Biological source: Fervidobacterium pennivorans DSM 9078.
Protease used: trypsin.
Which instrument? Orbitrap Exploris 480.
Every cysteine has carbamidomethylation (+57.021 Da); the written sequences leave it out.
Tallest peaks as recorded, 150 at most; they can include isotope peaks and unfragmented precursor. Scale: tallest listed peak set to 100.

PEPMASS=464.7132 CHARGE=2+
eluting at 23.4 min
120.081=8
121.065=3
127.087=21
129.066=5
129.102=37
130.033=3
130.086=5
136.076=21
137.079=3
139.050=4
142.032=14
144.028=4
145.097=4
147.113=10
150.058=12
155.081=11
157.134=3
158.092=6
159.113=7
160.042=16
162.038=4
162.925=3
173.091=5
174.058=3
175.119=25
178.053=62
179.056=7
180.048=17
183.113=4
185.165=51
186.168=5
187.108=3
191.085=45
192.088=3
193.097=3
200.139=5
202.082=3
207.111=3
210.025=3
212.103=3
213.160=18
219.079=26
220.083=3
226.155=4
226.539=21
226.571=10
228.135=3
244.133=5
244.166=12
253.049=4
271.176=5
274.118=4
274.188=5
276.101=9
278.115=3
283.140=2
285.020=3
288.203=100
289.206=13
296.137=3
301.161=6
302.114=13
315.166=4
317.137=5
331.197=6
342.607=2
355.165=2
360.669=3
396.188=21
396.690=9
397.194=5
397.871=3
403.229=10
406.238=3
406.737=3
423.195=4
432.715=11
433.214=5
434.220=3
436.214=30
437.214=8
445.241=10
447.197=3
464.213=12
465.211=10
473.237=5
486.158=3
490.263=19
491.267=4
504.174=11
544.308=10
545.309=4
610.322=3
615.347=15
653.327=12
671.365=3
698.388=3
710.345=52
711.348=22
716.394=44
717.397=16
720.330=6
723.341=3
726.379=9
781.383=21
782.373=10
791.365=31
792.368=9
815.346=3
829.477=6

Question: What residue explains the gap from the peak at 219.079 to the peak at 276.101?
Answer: The two peaks differ by 57.022; this matches glycine (G), residue mass 57.021.

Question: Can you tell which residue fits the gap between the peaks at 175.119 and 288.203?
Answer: Subtraction gives 113.084, which matches the residue mass of leucine or isoleucine (L/I) (113.084).

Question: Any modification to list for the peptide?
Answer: Yes. Mods: oxidation on M1.

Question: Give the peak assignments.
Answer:
  175.119 y1
  288.203 y2
  403.229 y3
  490.263 y4
  653.327 y5
  710.345 y6
  781.383 y7
  219.079 b2
  276.101 b3
  158.092 y1-NH3
  271.176 y2-NH3
  473.237 y4-NH3
  155.081 b2-CH4SO
  212.103 b3-CH4SO
  191.085 a2
  432.715 prec-CH4SO²⁺
  136.076 immonium Y
  137.079 immonium Y M+1
  192.088 a2 M+1
  220.083 b2 M+1
  289.206 y2 M+1
  433.214 prec-CH4SO²⁺ M+1
  491.267 y4 M+1
  711.348 y6 M+1

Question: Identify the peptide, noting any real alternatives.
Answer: M(ox)AGYSDLR
Assignment confidence: high, 99%

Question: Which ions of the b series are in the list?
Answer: b2 and b3.

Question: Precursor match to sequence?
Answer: The error is -0.2 ppm, given a calculated m/z of 464.7133.